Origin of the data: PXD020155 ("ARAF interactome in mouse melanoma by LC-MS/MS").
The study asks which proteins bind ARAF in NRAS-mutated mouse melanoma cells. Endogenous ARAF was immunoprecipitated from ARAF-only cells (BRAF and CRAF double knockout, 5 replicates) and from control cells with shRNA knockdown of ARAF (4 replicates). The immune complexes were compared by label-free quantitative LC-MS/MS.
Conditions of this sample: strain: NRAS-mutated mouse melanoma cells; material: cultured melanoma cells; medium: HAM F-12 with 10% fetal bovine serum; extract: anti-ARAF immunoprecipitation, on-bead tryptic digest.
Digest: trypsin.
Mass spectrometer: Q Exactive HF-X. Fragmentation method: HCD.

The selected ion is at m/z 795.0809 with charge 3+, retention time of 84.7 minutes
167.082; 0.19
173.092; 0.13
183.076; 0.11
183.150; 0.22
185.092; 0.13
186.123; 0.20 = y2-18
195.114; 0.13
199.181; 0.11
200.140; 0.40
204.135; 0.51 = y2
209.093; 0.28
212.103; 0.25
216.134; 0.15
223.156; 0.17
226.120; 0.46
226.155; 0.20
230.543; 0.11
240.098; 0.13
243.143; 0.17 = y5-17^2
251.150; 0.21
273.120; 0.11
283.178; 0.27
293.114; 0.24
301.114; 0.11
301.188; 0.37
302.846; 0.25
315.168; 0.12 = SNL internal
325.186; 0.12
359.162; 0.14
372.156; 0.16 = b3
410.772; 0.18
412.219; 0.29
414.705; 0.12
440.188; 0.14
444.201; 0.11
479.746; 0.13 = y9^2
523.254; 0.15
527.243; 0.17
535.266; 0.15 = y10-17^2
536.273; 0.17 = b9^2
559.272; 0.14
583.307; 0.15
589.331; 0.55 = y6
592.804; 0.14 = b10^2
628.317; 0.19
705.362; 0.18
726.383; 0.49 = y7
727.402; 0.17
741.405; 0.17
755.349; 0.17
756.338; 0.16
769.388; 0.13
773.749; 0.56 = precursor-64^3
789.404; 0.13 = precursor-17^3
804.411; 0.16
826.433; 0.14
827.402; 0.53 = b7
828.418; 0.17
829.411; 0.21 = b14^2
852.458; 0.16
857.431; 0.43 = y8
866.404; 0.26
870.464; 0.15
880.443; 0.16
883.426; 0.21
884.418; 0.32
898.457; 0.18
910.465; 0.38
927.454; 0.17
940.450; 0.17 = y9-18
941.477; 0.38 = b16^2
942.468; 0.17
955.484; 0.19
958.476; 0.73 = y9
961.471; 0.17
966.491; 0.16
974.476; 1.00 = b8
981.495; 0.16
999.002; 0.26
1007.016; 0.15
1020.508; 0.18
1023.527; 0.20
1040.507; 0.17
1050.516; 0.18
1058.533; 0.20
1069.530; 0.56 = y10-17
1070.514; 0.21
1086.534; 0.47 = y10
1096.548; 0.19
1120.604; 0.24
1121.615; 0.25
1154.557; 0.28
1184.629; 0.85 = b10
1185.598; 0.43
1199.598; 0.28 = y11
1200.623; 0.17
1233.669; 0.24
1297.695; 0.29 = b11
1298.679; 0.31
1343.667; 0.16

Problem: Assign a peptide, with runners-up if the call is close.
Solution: (pyro)-QM(ox)LGERLFPLIQTMHSNLAGK
Match confidence: almost certain

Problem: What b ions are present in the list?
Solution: b3, b7, b8, b9, b10, b11, b14 and b16.

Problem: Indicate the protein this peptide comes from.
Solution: Polyadenylate-binding protein (Pabpc4, Q6PHQ9), residues 585 to 605.

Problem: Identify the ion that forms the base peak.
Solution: For m/z 974.476, the assignment is b8: the first 8 residues (QMLGERLF), charge 1+.

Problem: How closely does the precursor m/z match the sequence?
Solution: Referenced to the computed m/z of 795.0802, the error is +0.9 ppm.